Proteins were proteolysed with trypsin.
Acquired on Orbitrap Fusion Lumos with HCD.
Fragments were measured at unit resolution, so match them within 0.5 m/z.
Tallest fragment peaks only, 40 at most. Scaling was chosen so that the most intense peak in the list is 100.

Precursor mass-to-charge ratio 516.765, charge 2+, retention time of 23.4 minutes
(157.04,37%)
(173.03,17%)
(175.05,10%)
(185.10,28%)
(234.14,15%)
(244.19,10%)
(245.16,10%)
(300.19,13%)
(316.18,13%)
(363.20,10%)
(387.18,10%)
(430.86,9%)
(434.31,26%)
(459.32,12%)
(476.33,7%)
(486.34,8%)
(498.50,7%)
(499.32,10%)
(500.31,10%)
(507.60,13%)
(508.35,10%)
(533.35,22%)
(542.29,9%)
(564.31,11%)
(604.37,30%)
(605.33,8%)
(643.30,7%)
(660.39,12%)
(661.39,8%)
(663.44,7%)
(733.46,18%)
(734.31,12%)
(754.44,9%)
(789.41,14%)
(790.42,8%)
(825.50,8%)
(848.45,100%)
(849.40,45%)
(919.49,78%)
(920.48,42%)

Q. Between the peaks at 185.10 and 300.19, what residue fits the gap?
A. Peak-to-peak difference 115.09; matches aspartate (D), residue mass 115.03.

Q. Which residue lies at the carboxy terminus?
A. K = lysine.

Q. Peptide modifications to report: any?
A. No reportable modification.

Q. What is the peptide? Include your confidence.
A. IADEAVAESK [99%]

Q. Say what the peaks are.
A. {"157.04": "a2", "185.10": "b2", "234.14": "y2", "300.19": "b3", "363.20": "y3", "434.31": "y4", "500.31": "b5", "533.35": "y5", "604.37": "y6", "605.33": "y6 isotope", "733.46": "y7", "848.45": "y8", "849.40": "y8 isotope", "919.49": "y9", "920.48": "y9 isotope"}

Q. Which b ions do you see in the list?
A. b2, b3 and b5.